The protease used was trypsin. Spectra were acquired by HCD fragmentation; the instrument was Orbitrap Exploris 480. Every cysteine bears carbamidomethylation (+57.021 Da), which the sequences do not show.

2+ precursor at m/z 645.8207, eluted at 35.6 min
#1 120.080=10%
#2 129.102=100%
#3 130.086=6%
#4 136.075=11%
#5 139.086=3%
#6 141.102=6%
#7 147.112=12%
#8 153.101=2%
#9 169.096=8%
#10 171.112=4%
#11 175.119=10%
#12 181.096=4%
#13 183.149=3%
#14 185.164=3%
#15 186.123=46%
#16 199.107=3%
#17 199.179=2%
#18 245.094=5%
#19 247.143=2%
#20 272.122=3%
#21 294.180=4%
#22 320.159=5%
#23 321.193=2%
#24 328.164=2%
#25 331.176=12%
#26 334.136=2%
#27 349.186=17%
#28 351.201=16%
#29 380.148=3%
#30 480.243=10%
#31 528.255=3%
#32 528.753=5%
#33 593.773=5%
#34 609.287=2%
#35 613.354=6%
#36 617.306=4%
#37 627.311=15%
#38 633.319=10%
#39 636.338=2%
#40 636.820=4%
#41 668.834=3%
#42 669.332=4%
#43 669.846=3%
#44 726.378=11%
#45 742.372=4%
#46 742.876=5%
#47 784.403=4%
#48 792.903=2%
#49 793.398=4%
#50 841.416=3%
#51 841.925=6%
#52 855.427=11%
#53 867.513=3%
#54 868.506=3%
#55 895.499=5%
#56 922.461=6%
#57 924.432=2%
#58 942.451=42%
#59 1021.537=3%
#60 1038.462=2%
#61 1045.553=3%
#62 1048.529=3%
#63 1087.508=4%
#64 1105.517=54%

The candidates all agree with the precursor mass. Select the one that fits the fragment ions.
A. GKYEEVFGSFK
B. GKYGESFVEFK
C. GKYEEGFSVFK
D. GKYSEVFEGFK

D fits best. Compare the matched b and y ions: 7 for A, 7 for B, 7 for C and 12 for D.

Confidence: 0.99
What each peak is: imm(F) 120.080; y1-H2O 129.102; y1-NH3 130.086; imm(Y) 136.075; y1 147.112; b2-NH3 169.096; b2 186.123; internal VF 247.143; y2 294.180; a3 321.193; b3-H2O 331.176; internal FEG 334.136; b3 349.186; y3 351.201; y4 480.243; y10++ 617.306; y5 627.311; prec-H2O++ 636.820; y6 726.378; y7 855.427; y8 942.451; y9-H2O 1087.508; y9 1105.517